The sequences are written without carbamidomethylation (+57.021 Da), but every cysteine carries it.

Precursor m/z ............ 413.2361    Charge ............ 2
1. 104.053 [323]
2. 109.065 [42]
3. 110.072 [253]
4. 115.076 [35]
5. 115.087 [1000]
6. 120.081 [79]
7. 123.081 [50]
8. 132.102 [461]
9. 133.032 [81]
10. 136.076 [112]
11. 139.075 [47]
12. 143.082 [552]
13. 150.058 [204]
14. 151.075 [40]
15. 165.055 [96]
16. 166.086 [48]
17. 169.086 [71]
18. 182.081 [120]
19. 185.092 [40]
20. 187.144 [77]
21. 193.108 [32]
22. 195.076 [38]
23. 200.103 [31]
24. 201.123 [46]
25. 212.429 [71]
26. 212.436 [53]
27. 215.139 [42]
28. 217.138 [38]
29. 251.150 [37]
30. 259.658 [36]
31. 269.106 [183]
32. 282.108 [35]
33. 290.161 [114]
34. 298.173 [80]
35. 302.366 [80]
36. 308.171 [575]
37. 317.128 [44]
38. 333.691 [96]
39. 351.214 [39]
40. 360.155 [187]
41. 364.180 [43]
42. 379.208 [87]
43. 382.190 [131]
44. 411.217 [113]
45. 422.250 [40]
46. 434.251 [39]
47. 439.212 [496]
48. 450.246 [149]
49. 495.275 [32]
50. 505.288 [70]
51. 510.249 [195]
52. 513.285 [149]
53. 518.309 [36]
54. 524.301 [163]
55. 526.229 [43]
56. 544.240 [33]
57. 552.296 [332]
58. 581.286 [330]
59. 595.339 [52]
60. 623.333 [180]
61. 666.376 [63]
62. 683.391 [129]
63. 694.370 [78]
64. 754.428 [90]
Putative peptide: AAGIHMIL
Posterior probability: 0.99
Molecular formula: C37H64N10O9S
Precursor error: -0.2 ppm
Matched intensity: 60%
Backbone bonds with an ion: 7 of 7
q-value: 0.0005
Observed mass: 824.458 Da
Cleavage: one end was not made by the enzyme
Residues whose order the peaks leave open: none
Identified fragments:
1. 104.053 [323] "imm(M)"
2. 109.065 [42] "?"
3. 110.072 [253] "imm(H)"
4. 115.076 [35] "?"
5. 115.087 [1000] "a2"
6. 120.081 [79] "?"
7. 123.081 [50] "?"
8. 132.102 [461] "y1"
9. 133.032 [81] "?"
10. 136.076 [112] "?"
11. 139.075 [47] "?"
12. 143.082 [552] "b2"
13. 150.058 [204] "?"
14. 151.075 [40] "?"
15. 165.055 [96] "?"
16. 166.086 [48] "?"
17. 169.086 [71] "?"
18. 182.081 [120] "?"
19. 185.092 [40] "?"
20. 187.144 [77] "?"
21. 193.108 [32] "?"
22. 195.076 [38] "?"
23. 200.103 [31] "b3"
24. 201.123 [46] "?"
25. 212.429 [71] "?"
26. 212.436 [53] "?"
27. 215.139 [42] "?"
28. 217.138 [38] "?"
29. 251.150 [37] "IH internal"
30. 259.658 [36] "?"
31. 269.106 [183] "HM internal"
32. 282.108 [35] "?"
33. 290.161 [114] "?"
34. 298.173 [80] "?"
35. 302.366 [80] "?"
36. 308.171 [575] "GIH internal"
37. 317.128 [44] "?"
38. 333.691 [96] "?"
39. 351.214 [39] "?"
40. 360.155 [187] "?"
41. 364.180 [43] "?"
42. 379.208 [87] "AGIH internal"
43. 382.190 [131] "IHM internal"
44. 411.217 [113] "?"
45. 422.250 [40] "a5"
46. 434.251 [39] "?"
47. 439.212 [496] "GIHM internal"
48. 450.246 [149] "b5"
49. 495.275 [32] "y4-H2O"
50. 505.288 [70] "?"
51. 510.249 [195] "?"
52. 513.285 [149] "y4"
53. 518.309 [36] "?"
54. 524.301 [163] "?"
55. 526.229 [43] "?"
56. 544.240 [33] "?"
57. 552.296 [332] "?"
58. 581.286 [330] "b6"
59. 595.339 [52] "?"
60. 623.333 [180] "?"
61. 666.376 [63] "a7"
62. 683.391 [129] "y6"
63. 694.370 [78] "b7"
64. 754.428 [90] "y7"

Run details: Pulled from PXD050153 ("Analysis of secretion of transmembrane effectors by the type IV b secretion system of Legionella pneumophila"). Origin (species): Legionella pneumophila. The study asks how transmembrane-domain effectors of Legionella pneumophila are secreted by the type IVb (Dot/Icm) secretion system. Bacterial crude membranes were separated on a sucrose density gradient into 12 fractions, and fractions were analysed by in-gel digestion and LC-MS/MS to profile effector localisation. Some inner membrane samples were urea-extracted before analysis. The protease here was trypsin. Data were collected with HCD fragmentation on Q Exactive.